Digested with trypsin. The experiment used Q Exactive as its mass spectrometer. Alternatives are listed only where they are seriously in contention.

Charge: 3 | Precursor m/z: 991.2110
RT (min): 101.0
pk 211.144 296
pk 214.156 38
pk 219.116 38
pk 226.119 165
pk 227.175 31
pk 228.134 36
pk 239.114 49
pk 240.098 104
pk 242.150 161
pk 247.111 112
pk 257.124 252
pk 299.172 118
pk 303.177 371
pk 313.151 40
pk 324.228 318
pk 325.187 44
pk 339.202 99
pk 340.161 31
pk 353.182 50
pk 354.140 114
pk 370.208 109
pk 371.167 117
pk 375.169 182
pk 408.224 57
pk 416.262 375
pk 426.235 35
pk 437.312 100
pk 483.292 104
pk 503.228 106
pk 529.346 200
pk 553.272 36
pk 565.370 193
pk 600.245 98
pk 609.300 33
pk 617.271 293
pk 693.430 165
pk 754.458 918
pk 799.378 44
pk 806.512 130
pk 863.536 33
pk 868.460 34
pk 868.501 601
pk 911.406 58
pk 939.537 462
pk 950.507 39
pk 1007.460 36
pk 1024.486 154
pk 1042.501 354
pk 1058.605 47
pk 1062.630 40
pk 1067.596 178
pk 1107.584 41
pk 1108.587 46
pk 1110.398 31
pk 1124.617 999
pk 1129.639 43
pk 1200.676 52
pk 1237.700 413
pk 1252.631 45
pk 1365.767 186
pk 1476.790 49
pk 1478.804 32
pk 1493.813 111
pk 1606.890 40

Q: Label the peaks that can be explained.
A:
ion	m/z
y2 +QR	303.177
y3 +L	416.262
y4 +L	529.346
y6 +PQ	754.458
y7 +N	868.501
y8 +A	939.537
y9 +Q	1067.596
y10 +G	1124.617
y11 +L	1237.700
y12 +Q	1365.767
y13 +Q	1493.813
b2 +M(+15.99)V	247.111
b3 +Q	375.169
b4 +Q	503.228
b5 +N	617.271
b9	1042.501
b11 +PL	1252.631
b13 +LL	1478.804
y10-NH3	1107.584
y13-NH3	1476.790
b5-CH4SO	553.272
b5-NH3	600.245
b8-H2O	911.406
b9-H2O	1024.486
a2	219.116
internal LP	211.144
internal LQ-CO	214.156
internal PQ	226.119
internal LL	227.175
internal VQ	228.134
internal LQ	242.150
internal QQ	257.124
internal QLG	299.172
internal PQS	313.151
internal LPL	324.228
internal PQL	339.202
internal QNP	340.161
internal LQQ	370.208
internal QQN	371.167
internal PQSL	426.235
internal LPLL	437.312
internal LLQQ	483.292
internal PLLLQ	565.370
internal PLLLQQ	693.430
y10-NH3 13C	1108.587

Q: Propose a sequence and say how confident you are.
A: M(+15.99)VQQNPQSLPLLLQQLGQANPQLLQR
Assignment confidence: confident
Alternative assignments: none in contention

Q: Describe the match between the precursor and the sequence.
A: With a calculated m/z of 991.2097, the error comes to +1.3 ppm.